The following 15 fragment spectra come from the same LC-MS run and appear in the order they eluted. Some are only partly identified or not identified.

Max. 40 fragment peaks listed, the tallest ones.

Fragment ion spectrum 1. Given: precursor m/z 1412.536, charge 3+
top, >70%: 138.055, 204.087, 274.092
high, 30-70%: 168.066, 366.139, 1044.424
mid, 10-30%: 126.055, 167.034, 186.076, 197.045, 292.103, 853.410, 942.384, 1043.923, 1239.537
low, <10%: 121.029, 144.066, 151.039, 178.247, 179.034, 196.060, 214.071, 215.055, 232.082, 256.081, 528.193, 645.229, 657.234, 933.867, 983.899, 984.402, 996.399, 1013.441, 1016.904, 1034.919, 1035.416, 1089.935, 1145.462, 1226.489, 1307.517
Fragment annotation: 853.41 y7; 1013.44 y8; 1239.54 y10; 645.23 b6; 996.40 y8-NH3; 138.06 oxonium HexNAc fragment; 144.07 oxonium HexNAc fragment; 168.07 oxonium HexNAc-2H2O; 186.08 oxonium HexNAc-H2O; 204.09 oxonium HexNAc; 274.09 oxonium NeuAc-H2O; 292.10 oxonium NeuAc; 366.14 oxonium HexHexNAc; 528.19 oxonium Hex2HexNAc; 657.23 oxonium HexHexNAcNeuAc; 942.38 Y0++; 1043.92 Y1++; 1145.46 Y2++; 1226.49 Y3++; 1307.52 Y4++; 1044.42 Y1++ M+1
Match: GPN(+2350.83)C(+57.02)SEPEC(+57.02)PGNC(+57.02)HLR isolated at M+1 - strong
Calculated monoisotopic mass: 4233.5812 Da; Bonds covered: 3 of 15; Protein match: Tenascin (TNC, P24821); Taxon: Homo sapiens

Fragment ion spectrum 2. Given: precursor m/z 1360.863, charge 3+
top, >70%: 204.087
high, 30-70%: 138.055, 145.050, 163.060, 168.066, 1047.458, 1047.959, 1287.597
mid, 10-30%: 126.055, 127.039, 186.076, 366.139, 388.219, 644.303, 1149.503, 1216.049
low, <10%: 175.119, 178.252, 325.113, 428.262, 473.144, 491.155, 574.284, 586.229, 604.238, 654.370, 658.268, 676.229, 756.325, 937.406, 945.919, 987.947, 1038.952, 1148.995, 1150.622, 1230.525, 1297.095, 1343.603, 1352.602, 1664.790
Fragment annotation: 175.12 y1; 654.37 y5; 1287.60 y10; 644.30 y10++; 491.16 b4; 604.24 b5; 473.14 b4-H2O; 586.23 b5-H2O; 138.06 oxonium HexNAc fragment; 168.07 oxonium HexNAc-2H2O; 186.08 oxonium HexNAc-H2O; 204.09 oxonium HexNAc; 366.14 oxonium HexHexNAc; 945.92 Y0++; 1047.46 Y1++; 1149.00 Y2++; 1047.96 Y1++ M+1; 1149.50 Y2++ M+1
Match: C(+57.02)N(+2188.74)DTIPEDYETHQLR isolated at M+1 - strong
Calculated monoisotopic mass: 4078.5612 Da; Bonds covered: 4 of 14; Protein match: Cartilage oligomeric matrix protein (COMP, P49747); Taxon: Homo sapiens

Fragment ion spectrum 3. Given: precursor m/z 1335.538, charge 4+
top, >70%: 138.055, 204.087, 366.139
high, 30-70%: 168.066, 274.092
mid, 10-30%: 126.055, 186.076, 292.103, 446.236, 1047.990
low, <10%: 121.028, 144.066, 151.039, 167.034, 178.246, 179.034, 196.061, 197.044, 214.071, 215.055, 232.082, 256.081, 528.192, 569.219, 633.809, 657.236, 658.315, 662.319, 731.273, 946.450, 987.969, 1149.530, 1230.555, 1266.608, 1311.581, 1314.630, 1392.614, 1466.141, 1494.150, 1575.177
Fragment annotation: none
Match: unidentified

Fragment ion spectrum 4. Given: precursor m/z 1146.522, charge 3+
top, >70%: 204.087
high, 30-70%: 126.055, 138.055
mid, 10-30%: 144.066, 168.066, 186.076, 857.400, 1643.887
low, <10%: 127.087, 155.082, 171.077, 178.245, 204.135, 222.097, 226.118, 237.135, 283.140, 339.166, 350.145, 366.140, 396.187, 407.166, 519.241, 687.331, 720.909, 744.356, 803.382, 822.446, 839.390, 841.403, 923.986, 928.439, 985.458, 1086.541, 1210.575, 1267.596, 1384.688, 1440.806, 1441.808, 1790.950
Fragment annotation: none
Match: unidentified

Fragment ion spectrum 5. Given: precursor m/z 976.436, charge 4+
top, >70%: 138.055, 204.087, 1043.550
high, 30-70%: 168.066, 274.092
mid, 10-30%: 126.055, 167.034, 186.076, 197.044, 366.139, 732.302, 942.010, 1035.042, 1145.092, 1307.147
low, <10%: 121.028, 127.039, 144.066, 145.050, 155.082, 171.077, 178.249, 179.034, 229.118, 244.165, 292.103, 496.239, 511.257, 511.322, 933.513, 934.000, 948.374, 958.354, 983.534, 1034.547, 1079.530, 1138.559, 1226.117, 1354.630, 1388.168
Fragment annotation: none
Match: unknown

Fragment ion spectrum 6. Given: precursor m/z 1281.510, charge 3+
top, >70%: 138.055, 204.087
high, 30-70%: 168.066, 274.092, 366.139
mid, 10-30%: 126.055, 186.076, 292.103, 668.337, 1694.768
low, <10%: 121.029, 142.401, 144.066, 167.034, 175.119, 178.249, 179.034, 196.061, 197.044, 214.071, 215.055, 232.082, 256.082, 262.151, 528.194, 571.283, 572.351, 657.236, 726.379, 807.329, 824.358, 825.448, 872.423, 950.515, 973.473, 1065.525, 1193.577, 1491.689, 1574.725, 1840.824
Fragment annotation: 175.12 y1; 262.15 y2; 571.28 y5; 668.34 y6; 872.42 y8; 973.47 y9; 824.36 b7; 807.33 b7-NH3; 138.06 oxonium HexNAc fragment; 144.07 oxonium HexNAc fragment; 168.07 oxonium HexNAc-2H2O; 186.08 oxonium HexNAc-H2O; 204.09 oxonium HexNAc; 274.09 oxonium NeuAc-H2O; 292.10 oxonium NeuAc; 366.14 oxonium HexHexNAc; 528.19 oxonium Hex2HexNAc; 657.24 oxonium HexHexNAcNeuAc; 1491.69 Y0; 1694.77 Y1; 1840.82 Y1+Fuc
Match: FEN(+2350.83)QTGFPPPDSR - strong
Calculated monoisotopic mass: 3841.5094 Da; Bonds covered: 6 of 12; Protein match: Versican core protein (VCAN, P13611); Taxon: Homo sapiens

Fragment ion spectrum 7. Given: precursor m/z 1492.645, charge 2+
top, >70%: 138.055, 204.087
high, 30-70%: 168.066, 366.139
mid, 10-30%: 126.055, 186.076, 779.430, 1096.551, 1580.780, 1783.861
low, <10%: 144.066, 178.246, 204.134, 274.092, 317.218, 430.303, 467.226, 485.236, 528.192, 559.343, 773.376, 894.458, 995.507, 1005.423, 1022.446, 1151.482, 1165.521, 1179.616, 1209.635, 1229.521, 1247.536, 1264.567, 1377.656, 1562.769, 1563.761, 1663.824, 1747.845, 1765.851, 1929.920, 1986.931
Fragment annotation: 204.13 y2; 317.22 y3; 430.30 y4; 559.34 y5; 779.43 y7; 894.46 y8; 995.51 y9; 1096.55 y10; 1209.64 y11; 485.24 b5; 1022.45 b10; 1151.48 b11; 1264.57 b12; 1377.66 b13; 467.23 b5-H2O; 1005.42 b10-NH3; 1247.54 b12-NH3; 138.06 oxonium HexNAc fragment; 144.07 oxonium HexNAc fragment; 168.07 oxonium HexNAc-2H2O; 186.08 oxonium HexNAc-H2O; 204.09 oxonium HexNAc; 366.14 oxonium HexHexNAc; 528.19 oxonium Hex2HexNAc; 1580.78 Y0; 1783.86 Y1; 1929.92 Y1+Fuc; 1986.93 Y2
Match: EAGN(+1403.51)ITTDGYEILGK - strong
Calculated monoisotopic mass: 2983.2803 Da; Bonds covered: 9 of 14; Protein match: Collagen alpha-1(XII) chain (COL12A1, Q99715); Taxon: Homo sapiens

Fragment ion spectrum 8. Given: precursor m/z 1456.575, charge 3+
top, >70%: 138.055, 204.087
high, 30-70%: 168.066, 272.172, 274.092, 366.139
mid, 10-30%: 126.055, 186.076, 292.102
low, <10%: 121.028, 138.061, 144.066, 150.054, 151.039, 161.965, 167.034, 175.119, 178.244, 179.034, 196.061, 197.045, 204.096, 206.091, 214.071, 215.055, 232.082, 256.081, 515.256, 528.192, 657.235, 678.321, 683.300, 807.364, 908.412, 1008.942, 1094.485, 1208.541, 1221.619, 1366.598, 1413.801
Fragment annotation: none
Match: no confident match

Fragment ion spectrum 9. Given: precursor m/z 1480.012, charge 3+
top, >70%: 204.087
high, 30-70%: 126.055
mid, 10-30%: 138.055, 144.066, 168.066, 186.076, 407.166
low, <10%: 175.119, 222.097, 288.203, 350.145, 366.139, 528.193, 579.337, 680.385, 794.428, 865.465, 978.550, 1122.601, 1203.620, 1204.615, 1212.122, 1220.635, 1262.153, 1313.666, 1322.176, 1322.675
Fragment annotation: none
Match: unidentified

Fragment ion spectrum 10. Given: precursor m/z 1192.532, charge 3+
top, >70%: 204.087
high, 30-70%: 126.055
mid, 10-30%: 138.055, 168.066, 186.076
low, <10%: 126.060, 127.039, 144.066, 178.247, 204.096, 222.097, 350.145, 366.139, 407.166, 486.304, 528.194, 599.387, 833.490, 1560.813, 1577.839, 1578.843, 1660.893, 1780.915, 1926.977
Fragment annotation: 486.30 y4; 599.39 y5; 833.49 y7; 138.06 oxonium HexNAc fragment; 144.07 oxonium HexNAc fragment; 168.07 oxonium HexNAc-2H2O; 186.08 oxonium HexNAc-H2O; 204.09 oxonium HexNAc; 366.14 oxonium HexHexNAc; 528.19 oxonium Hex2HexNAc; 1577.84 Y0; 1780.92 Y1; 1926.98 Y1+Fuc; 1578.84 Y0 M+1
Match: MIENGSLSFLPTLR with an N-glycan of about 1997 Da, composition not settled, taking the precursor as the M+1 isotope peak - strong

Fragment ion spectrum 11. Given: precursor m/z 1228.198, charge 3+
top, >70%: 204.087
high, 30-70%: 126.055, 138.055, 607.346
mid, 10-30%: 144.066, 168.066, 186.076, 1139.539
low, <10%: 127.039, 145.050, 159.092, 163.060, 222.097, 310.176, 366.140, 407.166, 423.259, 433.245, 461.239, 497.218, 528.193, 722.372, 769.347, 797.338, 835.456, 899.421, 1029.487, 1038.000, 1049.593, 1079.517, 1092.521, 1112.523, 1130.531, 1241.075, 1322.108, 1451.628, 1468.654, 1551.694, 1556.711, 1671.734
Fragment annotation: 310.18 y2; 423.26 y3; 607.35 y5; 722.37 y6; 835.46 y7; 1049.59 y9; 497.22 b3; 797.34 b5; 1468.65 b11; 1451.63 b11-NH3; 769.35 a5; 138.06 oxonium HexNAc fragment; 144.07 oxonium HexNAc fragment; 168.07 oxonium HexNAc-2H2O; 186.08 oxonium HexNAc-H2O; 204.09 oxonium HexNAc; 366.14 oxonium HexHexNAc; 528.19 oxonium Hex2HexNAc; 1038.00 Y0++; 1139.54 Y1++; 1241.08 Y2++; 1322.11 Y3++; 461.24 internal-PSLY; 159.09 W immonium
Match: YFWYHNDTLLDPSLYK carrying about 1607 Da of N-glycan of unsettled composition, taking the precursor as the M+1 isotope peak - strong

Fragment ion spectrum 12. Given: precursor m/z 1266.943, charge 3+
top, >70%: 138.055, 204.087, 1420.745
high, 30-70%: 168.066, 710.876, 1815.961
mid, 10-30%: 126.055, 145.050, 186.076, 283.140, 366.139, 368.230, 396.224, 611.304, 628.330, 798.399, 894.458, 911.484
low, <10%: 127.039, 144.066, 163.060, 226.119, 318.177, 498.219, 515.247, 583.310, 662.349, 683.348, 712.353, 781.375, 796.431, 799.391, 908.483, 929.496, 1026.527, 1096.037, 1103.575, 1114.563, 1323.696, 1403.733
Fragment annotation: none
Match: unidentified

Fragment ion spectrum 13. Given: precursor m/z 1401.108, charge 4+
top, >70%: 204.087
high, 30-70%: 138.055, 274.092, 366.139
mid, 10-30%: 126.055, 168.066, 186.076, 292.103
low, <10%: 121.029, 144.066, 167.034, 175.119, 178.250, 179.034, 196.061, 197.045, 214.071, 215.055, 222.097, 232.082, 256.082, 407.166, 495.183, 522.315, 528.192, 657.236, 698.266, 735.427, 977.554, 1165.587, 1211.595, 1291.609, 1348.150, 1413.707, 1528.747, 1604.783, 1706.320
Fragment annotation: 175.12 y1; 522.32 y4; 735.43 y6; 977.55 y8; 1413.71 y12; 1528.75 y13; 1211.60 y21++; 1291.61 y22++; 1348.15 y23++; 138.06 oxonium HexNAc fragment; 144.07 oxonium HexNAc fragment; 168.07 oxonium HexNAc-2H2O; 186.08 oxonium HexNAc-H2O; 204.09 oxonium HexNAc; 274.09 oxonium NeuAc-H2O; 292.10 oxonium NeuAc; 366.14 oxonium HexHexNAc; 528.19 oxonium Hex2HexNAc; 657.24 oxonium HexHexNAcNeuAc; 1604.78 Y0++; 1706.32 Y1++
Match: INGTQIC(+57.02)PNDLVAFHDFSSDLENVPHLR, glycosylated (about 2393 Da of glycan, composition uncertain) - strong

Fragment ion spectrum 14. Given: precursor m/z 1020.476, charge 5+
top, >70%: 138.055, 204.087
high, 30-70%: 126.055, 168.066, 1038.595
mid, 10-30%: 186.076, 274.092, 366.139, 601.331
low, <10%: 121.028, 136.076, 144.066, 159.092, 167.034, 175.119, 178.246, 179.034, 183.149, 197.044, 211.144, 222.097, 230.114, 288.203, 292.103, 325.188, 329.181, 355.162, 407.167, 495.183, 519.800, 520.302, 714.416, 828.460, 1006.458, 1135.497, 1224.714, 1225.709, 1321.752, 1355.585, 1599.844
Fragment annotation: none
Match: none found

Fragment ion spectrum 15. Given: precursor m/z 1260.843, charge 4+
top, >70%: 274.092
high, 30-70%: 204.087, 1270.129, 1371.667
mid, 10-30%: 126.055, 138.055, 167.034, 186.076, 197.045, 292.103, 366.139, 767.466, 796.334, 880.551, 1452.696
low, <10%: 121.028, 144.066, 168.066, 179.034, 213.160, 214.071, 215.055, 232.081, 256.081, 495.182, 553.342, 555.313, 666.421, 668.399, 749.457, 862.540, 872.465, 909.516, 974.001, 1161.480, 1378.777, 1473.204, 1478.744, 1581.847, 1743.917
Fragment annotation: none
Match: no confident match

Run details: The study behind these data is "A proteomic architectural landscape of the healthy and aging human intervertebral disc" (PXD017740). Organism(s): Homo sapiens. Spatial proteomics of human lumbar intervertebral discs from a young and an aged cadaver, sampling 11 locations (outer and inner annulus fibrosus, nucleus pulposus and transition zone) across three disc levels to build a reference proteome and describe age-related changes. Pulverised disc tissue extracted with 4M GuHCl, ethanol precipitated, reduced/alkylated, trypsin/LysC digested, high-pH reversed-phase fractionated into 4 fractions; nanoLC C18 50 cm, Orbitrap Fusion Lumos, positive DDA, HCD, label-free MaxQuant LFQ. Recorded for this sample: material: intervertebral disc; extract: 4M guanidine hydrochloride extract, tryptic peptides; fraction: high pH reversed-phase fraction 2. Digested with trypsin. Instrument = Orbitrap Fusion Lumos; fragmentation = HCD.